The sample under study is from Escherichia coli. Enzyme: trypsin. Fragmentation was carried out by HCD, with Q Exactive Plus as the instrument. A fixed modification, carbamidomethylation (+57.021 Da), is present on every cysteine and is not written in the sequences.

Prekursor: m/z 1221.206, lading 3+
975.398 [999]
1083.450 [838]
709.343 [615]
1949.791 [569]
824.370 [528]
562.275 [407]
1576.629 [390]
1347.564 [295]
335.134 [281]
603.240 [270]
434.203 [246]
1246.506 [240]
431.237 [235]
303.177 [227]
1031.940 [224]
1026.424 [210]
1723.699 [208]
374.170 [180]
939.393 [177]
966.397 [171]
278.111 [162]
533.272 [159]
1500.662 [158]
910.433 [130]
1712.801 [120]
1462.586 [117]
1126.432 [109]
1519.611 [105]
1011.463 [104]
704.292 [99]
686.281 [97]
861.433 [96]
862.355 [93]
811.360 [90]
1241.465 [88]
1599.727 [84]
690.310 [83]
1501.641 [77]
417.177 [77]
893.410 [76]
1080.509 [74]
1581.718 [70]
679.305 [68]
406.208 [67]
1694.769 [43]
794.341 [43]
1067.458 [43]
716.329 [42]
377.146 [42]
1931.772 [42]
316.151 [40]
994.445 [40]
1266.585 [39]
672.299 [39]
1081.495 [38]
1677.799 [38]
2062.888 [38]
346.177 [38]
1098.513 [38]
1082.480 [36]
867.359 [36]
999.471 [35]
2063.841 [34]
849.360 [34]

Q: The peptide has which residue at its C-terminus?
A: R (arginine).

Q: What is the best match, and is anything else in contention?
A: NYGVVYDVTSWTDVLPEFGGDTYGSDN[Deamidated]FMQQR (secure, 99%)

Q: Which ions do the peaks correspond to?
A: {"b2": 278.111, "y2": 303.177, "int(DVT)": 316.151, "b3": 335.134, "int(PEF)": 374.170, "int(FGGD)": 377.146, "a4": 406.208, "b4-NH3": 417.177, "y3": 431.237, "b4": 434.203, "b5": 533.272, "y4": 562.275, "int(PEFGGD)": 603.240, "b6-NH3": 679.305, "y5": 709.343, "b7-NH3": 794.341, "b7": 811.360, "y6": 824.370, "y15 2+": 862.355, "b8-NH3": 893.410, "b8": 910.433, "y7": 939.393, "y17-H2O 2+": 966.397, "y17 2+": 975.398, "b9-NH3": 994.445, "y8": 1026.424, "y18 2+": 1031.940, "y9": 1083.450, "b10": 1098.513, "y10": 1246.506, "b11-H2O": 1266.585, "y11": 1347.564, "y12": 1462.586, "b13": 1500.662, "y13": 1519.611, "y14": 1576.629, "b14-H2O": 1581.718, "b14": 1599.727, "b15": 1712.801, "y15": 1723.699, "y17-H2O": 1931.772, "y17": 1949.791, "y18": 2062.888}

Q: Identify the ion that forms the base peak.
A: The signal at m/z 975.398 is annotated y17 2+: the last 17 residues (PEFGGDTYGSDNFMQQR), charge 2+.

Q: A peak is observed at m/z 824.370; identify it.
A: m/z: 824.370 | Ion: y6 | Description: the last 6 residues (NFMQQR), charge 1+

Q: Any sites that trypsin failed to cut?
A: Zero.